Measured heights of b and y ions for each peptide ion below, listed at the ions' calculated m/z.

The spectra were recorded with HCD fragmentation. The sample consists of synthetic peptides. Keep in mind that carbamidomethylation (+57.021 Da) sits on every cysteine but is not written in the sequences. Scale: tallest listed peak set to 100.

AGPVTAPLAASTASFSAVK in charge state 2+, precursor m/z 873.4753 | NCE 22
m/z=147.113 | ab=2 | label=y1+ / m/z=226.119 | ab=3 | label=b3+ / m/z=246.181 | ab=1 | label=y2+
m/z=325.187 | ab=11 | label=b4+ / m/z=404.250 | ab=1 | label=y4+ / m/z=426.235 | ab=12 | label=b5+
m/z=497.272 | ab=58 | label=b6+ / m/z=551.319 | ab=1 | label=y5+ / m/z=594.325 | ab=2 | label=b7+
m/z=625.343 | ab=4 | label=y13++ / m/z=638.351 | ab=2 | label=y6+ / m/z=660.862 | ab=3 | label=y14++
m/z=707.409 | ab=4 | label=b8+ / m/z=709.388 | ab=3 | label=y7+ / m/z=711.385 | ab=2 | label=y15++
m/z=778.446 | ab=7 | label=b9+ / m/z=809.446 | ab=19 | label=y17++ / m/z=810.436 | ab=2 | label=y8+
m/z=837.957 | ab=2 | label=y18++ / m/z=849.483 | ab=4 | label=b10+ / m/z=897.468 | ab=8 | label=y9+
m/z=936.515 | ab=2 | label=b11+ / m/z=968.505 | ab=11 | label=y10+ / m/z=1039.542 | ab=11 | label=y11+
m/z=1108.600 | ab=1 | label=b13+ / m/z=1152.626 | ab=3 | label=y12+ / m/z=1249.679 | ab=100 | label=y13+
m/z=1320.716 | ab=21 | label=y14+ / m/z=1421.763 | ab=16 | label=y15+

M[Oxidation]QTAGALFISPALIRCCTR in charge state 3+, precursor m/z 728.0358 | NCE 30
m/z=175.119 | ab=8 | label=y1+ / m/z=276.101 | ab=45 | label=b2+ / m/z=377.149 | ab=17 | label=b3+
m/z=505.208 | ab=5 | label=b5+ / m/z=617.313 | ab=17 | label=y10++ / m/z=673.855 | ab=21 | label=y11++
m/z=747.389 | ab=42 | label=y12++ / m/z=803.931 | ab=48 | label=y13++ / m/z=839.450 | ab=24 | label=y14++
m/z=867.961 | ab=95 | label=y15++ / m/z=903.479 | ab=89 | label=y16++ / m/z=954.003 | ab=100 | label=y17++
m/z=1018.032 | ab=7 | label=y18++

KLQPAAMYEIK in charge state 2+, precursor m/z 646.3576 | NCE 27
m/z=147.113 | ab=16 | label=y1+ / m/z=242.186 | ab=11 | label=b2+ / m/z=260.197 | ab=26 | label=y2+
m/z=370.245 | ab=33 | label=b3+ / m/z=389.239 | ab=4 | label=y3+ / m/z=452.241 | ab=1 | label=b8++
m/z=461.739 | ab=5 | label=y8++ / m/z=467.298 | ab=1 | label=b4+ / m/z=516.763 | ab=21 | label=b9++
m/z=525.768 | ab=4 | label=y9++ / m/z=538.335 | ab=1 | label=b5+ / m/z=552.303 | ab=8 | label=y4+
m/z=609.372 | ab=3 | label=b6+ / m/z=683.343 | ab=7 | label=y5+ / m/z=740.412 | ab=7 | label=b7+
m/z=754.380 | ab=5 | label=y6+ / m/z=825.417 | ab=4 | label=y7+ / m/z=903.476 | ab=4 | label=b8+
m/z=922.470 | ab=100 | label=y8+ / m/z=1032.518 | ab=35 | label=b9+ / m/z=1050.529 | ab=18 | label=y9+
m/z=1145.602 | ab=12 | label=b10+ / m/z=1163.613 | ab=18 | label=y10+

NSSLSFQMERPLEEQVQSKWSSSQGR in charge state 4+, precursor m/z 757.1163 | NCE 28
m/z=175.119 | ab=1 | label=y1+ / m/z=202.082 | ab=48 | label=b2+ / m/z=232.140 | ab=1 | label=y2+
m/z=289.114 | ab=8 | label=b3+ / m/z=384.191 | ab=14 | label=y10+++ / m/z=402.198 | ab=3 | label=b4+
m/z=404.191 | ab=1 | label=y7++ / m/z=417.214 | ab=1 | label=y11+++ / m/z=447.231 | ab=2 | label=y4+
m/z=468.238 | ab=3 | label=y8++ / m/z=489.230 | ab=3 | label=b5+ / m/z=511.754 | ab=3 | label=y9++
m/z=534.263 | ab=3 | label=y5+ / m/z=575.784 | ab=3 | label=y10++ / m/z=615.974 | ab=1 | label=y16+++
m/z=621.295 | ab=9 | label=y6+ / m/z=625.318 | ab=3 | label=y11++ / m/z=668.008 | ab=6 | label=y17+++
m/z=689.347 | ab=4 | label=y12++ / m/z=711.022 | ab=7 | label=y18+++ / m/z=740.364 | ab=2 | label=b19+++
m/z=753.868 | ab=4 | label=y13++ / m/z=754.703 | ab=15 | label=y19+++ / m/z=797.389 | ab=21 | label=y20+++
m/z=802.390 | ab=1 | label=b20+++ / m/z=807.374 | ab=18 | label=y7+ / m/z=818.390 | ab=2 | label=y14++
m/z=846.412 | ab=34 | label=y21+++ / m/z=875.422 | ab=100 | label=y22+++ / m/z=913.117 | ab=46 | label=y23+++
m/z=923.458 | ab=8 | label=y16++ / m/z=935.469 | ab=5 | label=y8+ / m/z=938.449 | ab=1 | label=b16++
m/z=942.128 | ab=69 | label=y24+++ / m/z=971.138 | ab=8 | label=y25+++ / m/z=1022.501 | ab=7 | label=y9+
m/z=1131.550 | ab=1 | label=y19++ / m/z=1150.560 | ab=4 | label=y10+ / m/z=1195.579 | ab=1 | label=y20++

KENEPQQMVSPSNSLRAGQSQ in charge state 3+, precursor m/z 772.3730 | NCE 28
m/z=147.076 | ab=35 | label=y1+ / m/z=234.108 | ab=41 | label=y2+ / m/z=258.145 | ab=4 | label=b2+
m/z=362.167 | ab=2 | label=y3+ / m/z=363.674 | ab=16 | label=b6++ / m/z=372.188 | ab=22 | label=b3+
m/z=419.188 | ab=16 | label=y4+ / m/z=427.704 | ab=42 | label=b7++ / m/z=490.226 | ab=6 | label=y5+
m/z=493.224 | ab=34 | label=b8++ / m/z=501.230 | ab=39 | label=b4+ / m/z=542.758 | ab=16 | label=b9++
m/z=572.789 | ab=100 | label=y11++ / m/z=586.274 | ab=23 | label=b10++ / m/z=598.283 | ab=8 | label=b5+
m/z=616.305 | ab=34 | label=y12++ / m/z=634.801 | ab=4 | label=b11++ / m/z=646.327 | ab=23 | label=y6+
m/z=726.342 | ab=29 | label=b6+ / m/z=759.411 | ab=20 | label=y7+ / m/z=846.443 | ab=25 | label=y8+
m/z=854.400 | ab=60 | label=b7+ / m/z=907.944 | ab=6 | label=y17++ / m/z=913.447 | ab=11 | label=b16++
m/z=948.965 | ab=5 | label=b17++ / m/z=960.486 | ab=24 | label=y9+ / m/z=972.466 | ab=3 | label=y18++
m/z=977.476 | ab=6 | label=b18++ / m/z=985.441 | ab=49 | label=b8+ / m/z=1029.487 | ab=5 | label=y19++
m/z=1041.505 | ab=21 | label=b19++ / m/z=1047.518 | ab=26 | label=y10+ / m/z=1084.509 | ab=45 | label=b9+
m/z=1085.021 | ab=14 | label=b20++ / m/z=1144.571 | ab=99 | label=y11+ / m/z=1171.541 | ab=33 | label=b10+
m/z=1231.603 | ab=61 | label=y12+ / m/z=1330.671 | ab=9 | label=y13+

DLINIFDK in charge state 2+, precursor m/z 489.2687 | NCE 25
m/z=147.113 | ab=4 | label=y1+ / m/z=229.118 | ab=71 | label=b2+ / m/z=262.140 | ab=10 | label=y2+
m/z=318.671 | ab=1 | label=y5++ / m/z=342.202 | ab=8 | label=b3+ / m/z=375.213 | ab=12 | label=y6++
m/z=409.208 | ab=20 | label=y3+ / m/z=431.755 | ab=3 | label=y7++ / m/z=456.245 | ab=5 | label=b4+
m/z=522.292 | ab=13 | label=y4+ / m/z=569.329 | ab=2 | label=b5+ / m/z=636.335 | ab=74 | label=y5+
m/z=716.398 | ab=1 | label=b6+ / m/z=749.419 | ab=100 | label=y6+ / m/z=831.425 | ab=1 | label=b7+
m/z=862.503 | ab=1 | label=y7+

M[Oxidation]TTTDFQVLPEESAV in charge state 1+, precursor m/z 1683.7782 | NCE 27
m/z=566.213 | ab=18 | label=b5+ / m/z=631.293 | ab=100 | label=y6+ / m/z=713.281 | ab=9 | label=b6+
m/z=744.377 | ab=70 | label=y7+ / m/z=841.340 | ab=36 | label=b7+ / m/z=843.446 | ab=12 | label=y8+
m/z=940.408 | ab=93 | label=b8+ / m/z=971.504 | ab=23 | label=y9+ / m/z=1053.492 | ab=86 | label=b9+

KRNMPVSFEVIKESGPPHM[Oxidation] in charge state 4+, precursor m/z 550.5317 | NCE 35
m/z=166.053 | ab=100 | label=y1+ / m/z=265.647 | ab=4 | label=b4++ / m/z=303.112 | ab=7 | label=y2+
m/z=314.173 | ab=19 | label=b5++ / m/z=363.708 | ab=15 | label=b6++ / m/z=399.246 | ab=3 | label=b3+
m/z=400.165 | ab=11 | label=y3+ / m/z=407.224 | ab=8 | label=b7++ / m/z=449.708 | ab=6 | label=y8++
m/z=480.758 | ab=6 | label=b8++ / m/z=497.218 | ab=17 | label=y4+ / m/z=506.250 | ab=5 | label=y9++
m/z=530.287 | ab=16 | label=b4+ / m/z=545.279 | ab=21 | label=b9++ / m/z=554.239 | ab=12 | label=y5+
m/z=555.784 | ab=7 | label=y10++ / m/z=568.303 | ab=5 | label=b15+++ / m/z=594.813 | ab=13 | label=b10++
m/z=620.306 | ab=7 | label=y11++ / m/z=641.271 | ab=15 | label=y6+ / m/z=651.355 | ab=4 | label=b11++
m/z=693.840 | ab=3 | label=y12++ / m/z=715.403 | ab=3 | label=b12++ / m/z=726.408 | ab=8 | label=b6+
m/z=737.356 | ab=12 | label=y13++ / m/z=770.314 | ab=9 | label=y7+ / m/z=835.416 | ab=5 | label=y15++
m/z=851.951 | ab=4 | label=b15++ / m/z=898.409 | ab=9 | label=y8+ / m/z=1011.493 | ab=7 | label=y9+
m/z=1089.551 | ab=4 | label=b9+ / m/z=1188.619 | ab=2 | label=b10+

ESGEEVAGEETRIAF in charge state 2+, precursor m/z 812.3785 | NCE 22
m/z=166.086 | ab=8 | label=y1+ / m/z=217.082 | ab=3 | label=b2+ / m/z=237.123 | ab=21 | label=y2+
m/z=274.103 | ab=5 | label=b3+ / m/z=350.207 | ab=10 | label=y3+ / m/z=403.146 | ab=15 | label=b4+
m/z=506.309 | ab=12 | label=y4+ / m/z=532.189 | ab=20 | label=b5+ / m/z=607.356 | ab=15 | label=y5+
m/z=611.309 | ab=1 | label=y11++ / m/z=631.257 | ab=38 | label=b6+ / m/z=637.778 | ab=44 | label=b12++
m/z=694.320 | ab=66 | label=b13++ / m/z=702.294 | ab=37 | label=b7+ / m/z=704.341 | ab=6 | label=y13++
m/z=729.839 | ab=100 | label=b14++ / m/z=736.399 | ab=25 | label=y6+ / m/z=747.857 | ab=2 | label=y14++
m/z=759.316 | ab=6 | label=b8+ / m/z=865.441 | ab=14 | label=y7+ / m/z=888.358 | ab=9 | label=b9+
m/z=922.463 | ab=90 | label=y8+ / m/z=993.500 | ab=100 | label=y9+ / m/z=1017.401 | ab=5 | label=b10+
m/z=1092.568 | ab=29 | label=y10+ / m/z=1118.448 | ab=3 | label=b11+ / m/z=1221.611 | ab=14 | label=y11+
m/z=1274.550 | ab=10 | label=b12+ / m/z=1350.654 | ab=1 | label=y12+ / m/z=1387.634 | ab=7 | label=b13+
m/z=1407.675 | ab=3 | label=y13+

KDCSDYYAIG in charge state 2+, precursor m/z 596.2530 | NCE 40
m/z=189.123 | ab=78 | label=y2+ / m/z=244.129 | ab=25 | label=b2+ / m/z=260.160 | ab=2 | label=y3+
m/z=404.160 | ab=13 | label=b3+ / m/z=423.224 | ab=1 | label=y4+ / m/z=491.192 | ab=9 | label=b4+
m/z=606.219 | ab=65 | label=b5+ / m/z=769.282 | ab=100 | label=b6+ / m/z=932.345 | ab=33 | label=b7+
m/z=1003.383 | ab=15 | label=b8+

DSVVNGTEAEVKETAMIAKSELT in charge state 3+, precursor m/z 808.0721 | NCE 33
m/z=120.066 | ab=30 | label=y1+ / m/z=203.066 | ab=59 | label=b2+ / m/z=233.150 | ab=8 | label=y2+
m/z=302.135 | ab=100 | label=b3+ / m/z=401.203 | ab=21 | label=b4+ / m/z=577.319 | ab=37 | label=y5+
m/z=615.304 | ab=8 | label=b12++ / m/z=648.356 | ab=49 | label=y6+ / m/z=661.355 | ab=8 | label=y12++
m/z=710.889 | ab=8 | label=y13++ / m/z=761.440 | ab=22 | label=y7+ / m/z=892.481 | ab=20 | label=y8+
m/z=925.974 | ab=8 | label=y17++ / m/z=954.485 | ab=23 | label=y18++ / m/z=963.518 | ab=10 | label=y9+
m/z=1011.507 | ab=31 | label=y19++ / m/z=1061.041 | ab=20 | label=y20++ / m/z=1064.566 | ab=12 | label=y10+
m/z=1193.608 | ab=8 | label=y11+ / m/z=1321.703 | ab=7 | label=y12+

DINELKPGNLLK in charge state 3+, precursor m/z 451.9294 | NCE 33
m/z=147.113 | ab=100 | label=y1+ / m/z=187.144 | ab=3 | label=y3++ / m/z=229.118 | ab=32 | label=b2+
m/z=244.166 | ab=11 | label=y4++ / m/z=260.197 | ab=33 | label=y2+ / m/z=321.203 | ab=10 | label=y6++
m/z=343.161 | ab=6 | label=b3+ / m/z=373.281 | ab=4 | label=y3+ / m/z=385.250 | ab=9 | label=y7++
m/z=544.345 | ab=8 | label=y5+ / m/z=563.335 | ab=38 | label=y10++ / m/z=641.398 | ab=99 | label=y6+
m/z=769.493 | ab=17 | label=y7+ / m/z=882.577 | ab=11 | label=y8+

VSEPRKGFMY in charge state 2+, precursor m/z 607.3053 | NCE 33
m/z=182.081 | ab=27 | label=y1+ / m/z=187.108 | ab=19 | label=b2+ / m/z=285.156 | ab=1 | label=b5++
m/z=313.122 | ab=12 | label=y2+ / m/z=316.150 | ab=1 | label=b3+ / m/z=449.734 | ab=40 | label=y7++
m/z=451.248 | ab=5 | label=b8++ / m/z=514.255 | ab=8 | label=y8++ / m/z=516.768 | ab=12 | label=b9++
m/z=557.771 | ab=60 | label=y9++ / m/z=569.304 | ab=5 | label=b5+ / m/z=645.307 | ab=4 | label=y5+
m/z=697.399 | ab=6 | label=b6+ / m/z=754.421 | ab=7 | label=b7+ / m/z=801.408 | ab=4 | label=y6+
m/z=898.460 | ab=100 | label=y7+ / m/z=901.489 | ab=21 | label=b8+ / m/z=1027.503 | ab=17 | label=y8+
m/z=1032.530 | ab=9 | label=b9+ / m/z=1114.535 | ab=42 | label=y9+